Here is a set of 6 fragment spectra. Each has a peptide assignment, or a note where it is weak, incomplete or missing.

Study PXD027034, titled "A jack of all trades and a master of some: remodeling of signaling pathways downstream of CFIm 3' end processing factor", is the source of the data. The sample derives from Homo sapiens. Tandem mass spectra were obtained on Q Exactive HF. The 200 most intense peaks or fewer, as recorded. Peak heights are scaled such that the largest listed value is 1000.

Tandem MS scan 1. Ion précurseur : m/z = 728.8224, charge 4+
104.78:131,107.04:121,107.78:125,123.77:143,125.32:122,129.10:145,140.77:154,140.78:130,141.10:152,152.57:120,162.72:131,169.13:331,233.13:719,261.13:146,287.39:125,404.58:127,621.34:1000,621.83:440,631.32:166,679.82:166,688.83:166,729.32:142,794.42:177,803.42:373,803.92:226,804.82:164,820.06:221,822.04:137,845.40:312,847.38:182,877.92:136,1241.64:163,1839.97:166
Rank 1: unassigned

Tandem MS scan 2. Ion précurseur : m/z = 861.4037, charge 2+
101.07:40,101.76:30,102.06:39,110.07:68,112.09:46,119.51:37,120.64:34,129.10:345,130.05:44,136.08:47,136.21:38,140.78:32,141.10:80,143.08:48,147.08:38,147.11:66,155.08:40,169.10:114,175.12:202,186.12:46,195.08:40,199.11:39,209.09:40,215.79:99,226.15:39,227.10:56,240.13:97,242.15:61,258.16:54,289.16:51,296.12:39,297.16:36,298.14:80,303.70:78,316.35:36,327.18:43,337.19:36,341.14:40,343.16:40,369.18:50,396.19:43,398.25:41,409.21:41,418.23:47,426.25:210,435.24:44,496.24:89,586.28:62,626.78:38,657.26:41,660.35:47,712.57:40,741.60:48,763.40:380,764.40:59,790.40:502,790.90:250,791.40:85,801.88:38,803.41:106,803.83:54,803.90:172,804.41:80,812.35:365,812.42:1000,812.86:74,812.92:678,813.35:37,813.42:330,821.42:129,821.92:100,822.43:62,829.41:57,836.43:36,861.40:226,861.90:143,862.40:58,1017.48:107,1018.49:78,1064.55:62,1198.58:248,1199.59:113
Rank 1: RTS(+79.97)VPSPEQPQPYR
Confidence: good
Other contenders: RT(+79.97)SVPSPEQPQPYR (speculative)
The doubt is over which residue is modified.
Modifications: phosphorylation on S3
Marked peaks under the best match: 101.07: immonium Q | 102.06: immonium E | 112.09: immonium R-NH3 | 136.08: immonium Y | 175.12: y(1) | 258.16: b(2) | 327.18: b(3)-H3PO4 | 426.25: b(4)-H3PO4 | 435.24: y(3) | 660.35: y(5) | 812.42: precursor-H3PO4^2 | 812.92: precursor-H3PO4^2+i | 813.42: precursor-H3PO4^2+2i | 836.43: b(8)-H3PO4 | 861.40: precursor^2 | 861.90: precursor^2+i | 862.40: precursor^2+2i | 1198.58: y(10) | 1199.59: y(10)+i

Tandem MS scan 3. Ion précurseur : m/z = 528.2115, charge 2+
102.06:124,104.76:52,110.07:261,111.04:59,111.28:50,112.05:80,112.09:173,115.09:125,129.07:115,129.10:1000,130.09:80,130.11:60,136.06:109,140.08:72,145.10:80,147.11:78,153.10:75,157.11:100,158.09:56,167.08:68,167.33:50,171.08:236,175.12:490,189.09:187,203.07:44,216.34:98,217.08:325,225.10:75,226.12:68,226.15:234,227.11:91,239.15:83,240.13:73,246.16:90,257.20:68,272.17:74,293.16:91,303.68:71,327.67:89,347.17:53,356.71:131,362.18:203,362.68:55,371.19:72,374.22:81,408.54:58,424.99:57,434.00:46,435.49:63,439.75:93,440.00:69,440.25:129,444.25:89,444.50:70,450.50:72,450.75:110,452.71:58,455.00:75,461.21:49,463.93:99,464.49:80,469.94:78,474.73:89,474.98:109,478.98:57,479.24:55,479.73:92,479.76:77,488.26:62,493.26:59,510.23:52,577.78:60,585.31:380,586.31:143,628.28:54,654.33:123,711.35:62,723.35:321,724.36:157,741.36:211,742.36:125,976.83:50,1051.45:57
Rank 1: TDSS(+79.97)PNQAR
Confidence: firm
Modifications: phosphorylation on S4
Marked peaks: 112.09: immonium R-NH3 | 157.11: y(1)-H2O | 158.09: y(1)-NH3 | 175.12: y(1) | 189.09: a(2) | 217.08: b(2) | 246.16: y(2) | 293.16: y(5)^2 | 327.67: y(6)-H3PO4^2 | 371.19: y(7)-H3PO4^2 | 374.22: y(3) | 488.26: y(4) | 585.31: y(5) | 586.31: y(5)+i | 654.33: y(6)-H3PO4 | 741.36: y(7)-H3PO4 | 742.36: y(7)-H3PO4+i

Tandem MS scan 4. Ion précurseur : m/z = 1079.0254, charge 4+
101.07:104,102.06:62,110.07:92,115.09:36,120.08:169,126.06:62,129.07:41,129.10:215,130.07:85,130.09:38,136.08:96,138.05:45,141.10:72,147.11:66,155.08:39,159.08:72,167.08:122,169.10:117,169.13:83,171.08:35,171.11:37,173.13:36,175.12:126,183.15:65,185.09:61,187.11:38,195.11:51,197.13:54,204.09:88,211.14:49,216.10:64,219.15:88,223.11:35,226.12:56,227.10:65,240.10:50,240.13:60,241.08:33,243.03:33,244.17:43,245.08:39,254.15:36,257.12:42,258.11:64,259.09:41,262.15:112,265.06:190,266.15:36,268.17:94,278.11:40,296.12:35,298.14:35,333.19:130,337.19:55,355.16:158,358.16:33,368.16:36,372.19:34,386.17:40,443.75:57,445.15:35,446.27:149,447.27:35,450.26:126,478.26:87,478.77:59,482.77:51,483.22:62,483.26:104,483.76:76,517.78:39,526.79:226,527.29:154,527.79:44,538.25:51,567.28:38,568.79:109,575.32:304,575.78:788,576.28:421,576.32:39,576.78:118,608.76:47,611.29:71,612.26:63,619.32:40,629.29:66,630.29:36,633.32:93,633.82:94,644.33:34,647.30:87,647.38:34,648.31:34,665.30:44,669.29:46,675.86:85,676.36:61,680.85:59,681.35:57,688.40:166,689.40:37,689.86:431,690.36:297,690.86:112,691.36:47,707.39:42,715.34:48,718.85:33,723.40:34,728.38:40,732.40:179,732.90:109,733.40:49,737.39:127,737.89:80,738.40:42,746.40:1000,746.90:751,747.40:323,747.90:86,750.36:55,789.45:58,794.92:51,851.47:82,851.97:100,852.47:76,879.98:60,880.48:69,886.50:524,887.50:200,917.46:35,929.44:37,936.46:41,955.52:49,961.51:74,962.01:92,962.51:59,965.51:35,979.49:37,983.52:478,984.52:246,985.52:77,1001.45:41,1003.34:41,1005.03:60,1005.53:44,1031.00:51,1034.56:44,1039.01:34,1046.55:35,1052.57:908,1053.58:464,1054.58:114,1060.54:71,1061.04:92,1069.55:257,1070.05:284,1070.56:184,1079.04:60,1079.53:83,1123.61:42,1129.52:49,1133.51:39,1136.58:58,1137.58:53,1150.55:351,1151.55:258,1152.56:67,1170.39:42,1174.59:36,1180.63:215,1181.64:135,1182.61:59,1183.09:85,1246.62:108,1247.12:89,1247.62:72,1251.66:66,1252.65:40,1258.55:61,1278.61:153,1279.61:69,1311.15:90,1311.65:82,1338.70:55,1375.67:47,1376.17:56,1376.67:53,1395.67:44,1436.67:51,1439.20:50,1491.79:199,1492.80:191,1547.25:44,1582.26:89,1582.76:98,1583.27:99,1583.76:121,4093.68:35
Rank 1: RGVHKEGSLGDELLPLGYSEPEQQEGASAGAPS(+79.97)PTLELASR
Confidence: firm
Modifications: phosphorylation on S33
Marked peaks: 101.07: immonium Q | 102.06: immonium E | 110.07: immonium H | 129.07: int(GA) | 136.08: immonium Y | 141.10: int(AP-CO) | 159.08: int(AS) | 169.10: int(AP) | 171.11: int(LG) | 175.12: y(1) | 183.15: int(LP-CO) | 211.14: int(LP) | 216.10: int(GAS) | 226.12: int(GAP) | 227.10: int(EP) | 240.10: int(EQ-H2O) | 245.08: int(DE) | 257.12: int(QQ) | 258.11: int(EQ) | 262.15: y(2) | 265.06: int(PS(+79.97)) | 268.17: int(PLG) | 333.19: y(3) | 355.16: int(PEQ) | 358.16: int(DEL) | 368.16: int(EQQ-H2O) | 386.17: int(EQQ) | 443.75: y(8)^2 | 446.27: y(4) | 447.27: y(4)+i | 450.26: b(4) | 478.26: y(9)-H3PO4^2 | 478.77: y(9)-H3PO4^2+i | 482.77: b(9)^2 | 483.22: int(PEQQ) | 526.79: y(10)-H3PO4^2 | 527.29: y(10)-H3PO4^2+i | 527.79: y(10)-H3PO4^2+2i | 568.79: b(11)^2 | 575.32: y(5) | 575.78: y(10)^2 | 576.28: y(10)^2+i | 576.32: y(5)+i | 576.78: y(10)^2+2i | 611.29: y(11)^2 | 612.26: int(PEQQE) | 633.32: b(12)^2 | 633.82: b(12)^2+i | 647.30: int(PLGYSE) | 648.31: int(PLGYSE)+i | 669.29: int(PEQQEG) | 680.85: b(13)-H2O^2 | 681.35: b(13)-H2O^2+i | 688.40: y(6) | 689.40: y(6)+i | 689.86: b(13)^2 | 690.36: b(13)^2+i | 690.86: b(13)^2+2i | 691.36: b(13)^2+3i | 707.39: b(6) | 737.39: b(14)-H2O^2 | 737.89: b(14)-H2O^2+i | 738.40: b(14)-H2O^2+2i | 746.40: b(14)^2 | 746.90: b(14)^2+i | 747.40: b(14)^2+2i | 747.90: b(14)^2+3i | 789.45: y(7) | 794.92: b(15)^2 | 879.98: b(17)^2 | 880.48: b(17)^2+i | 886.50: y(8) | 887.50: y(8)+i | 955.52: y(9)-H3PO4 | 961.51: b(18)^2 | 962.01: b(18)^2+i | 962.51: b(18)^2+2i | 1005.03: b(19)^2 | 1005.53: b(19)^2+i | 1052.57: y(10)-H3PO4 | 1053.58: y(10)-H3PO4+i | 1054.58: y(10)-H3PO4+2i | 1060.54: b(20)-H2O^2 | 1061.04: b(20)-H2O^2+i | 1069.55: b(20)^2 | 1070.05: b(20)^2+i | 1070.56: b(20)^2+2i | 1123.61: y(11)-H3PO4 | 1136.58: b(11) | 1137.58: b(11)+i | 1150.55: y(10) | 1151.55: y(10)+i | 1152.56: y(10)+2i | 1180.63: y(12)-H3PO4 | 1181.64: y(12)-H3PO4+i | 1182.61: b(22)^2 | 1183.09: b(22)^2+i | 1246.62: b(23)^2 | 1247.12: b(23)^2+i | 1247.62: b(23)^2+2i | 1251.66: y(13)-H3PO4 | 1252.65: y(13)-H3PO4+i | 1278.61: y(12) | 1279.61: y(12)+i | 1338.70: y(14)-H3PO4 | 1436.67: y(14) | 1439.20: b(27)^2 | 1491.79: b(14) | 1492.80: b(14)+i | 1582.26: b(31)^2 | 1582.76: b(31)^2+i | 1583.27: b(31)^2+2i | 1583.76: b(31)^2+3i

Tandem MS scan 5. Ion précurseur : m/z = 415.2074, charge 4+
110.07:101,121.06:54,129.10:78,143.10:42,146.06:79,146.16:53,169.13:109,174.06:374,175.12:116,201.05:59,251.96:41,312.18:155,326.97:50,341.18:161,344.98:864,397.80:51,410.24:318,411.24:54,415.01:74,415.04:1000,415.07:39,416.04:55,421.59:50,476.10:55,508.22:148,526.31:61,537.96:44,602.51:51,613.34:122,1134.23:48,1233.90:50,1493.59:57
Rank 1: no reliable match

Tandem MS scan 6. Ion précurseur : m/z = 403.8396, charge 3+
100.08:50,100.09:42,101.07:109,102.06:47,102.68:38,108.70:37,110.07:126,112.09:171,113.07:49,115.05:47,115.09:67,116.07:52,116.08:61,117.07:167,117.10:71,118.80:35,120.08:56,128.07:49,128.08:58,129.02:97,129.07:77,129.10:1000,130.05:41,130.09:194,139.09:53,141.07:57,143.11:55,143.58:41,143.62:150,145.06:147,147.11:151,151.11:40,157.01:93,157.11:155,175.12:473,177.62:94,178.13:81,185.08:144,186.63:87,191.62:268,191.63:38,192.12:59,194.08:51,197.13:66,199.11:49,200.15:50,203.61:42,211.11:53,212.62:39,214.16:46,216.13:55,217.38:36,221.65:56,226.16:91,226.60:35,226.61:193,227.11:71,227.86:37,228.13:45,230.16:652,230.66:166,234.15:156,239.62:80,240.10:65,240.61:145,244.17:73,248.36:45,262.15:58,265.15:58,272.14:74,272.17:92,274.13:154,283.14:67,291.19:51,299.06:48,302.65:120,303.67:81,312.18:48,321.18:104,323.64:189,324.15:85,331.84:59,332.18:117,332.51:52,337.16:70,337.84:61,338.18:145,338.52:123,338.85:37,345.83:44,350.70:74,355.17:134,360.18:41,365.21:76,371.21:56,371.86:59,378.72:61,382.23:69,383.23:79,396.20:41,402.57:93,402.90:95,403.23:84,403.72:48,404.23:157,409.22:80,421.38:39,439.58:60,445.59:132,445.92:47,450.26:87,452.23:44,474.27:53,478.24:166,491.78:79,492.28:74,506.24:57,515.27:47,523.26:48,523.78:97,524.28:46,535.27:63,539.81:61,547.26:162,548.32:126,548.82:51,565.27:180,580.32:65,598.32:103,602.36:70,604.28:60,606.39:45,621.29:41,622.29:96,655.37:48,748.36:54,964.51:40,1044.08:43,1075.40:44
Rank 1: KRS(+79.97)IS(+79.97)ESSR
Confidence: fair
Other contenders: KRS(+79.97)ISES(+79.97)SR (speculative); KRSIS(+79.97)ES(+79.97)SR (speculative)
The doubt is over which residue is modified.
Marked peaks under the best match: 102.06: immonium E | 112.09: immonium R-NH3 | 157.11: y(1)-H2O | 175.12: y(1) | 177.62: b(3)-H3PO4^2 | 226.61: b(3)^2 | 227.11: b(3)^2+i | 239.62: y(4)^2 | 262.15: y(2) | 274.13: b(4)-H2O^2 | 283.14: b(4)^2 | 478.24: y(4) | 547.26: b(4)-H2O | 565.27: b(4)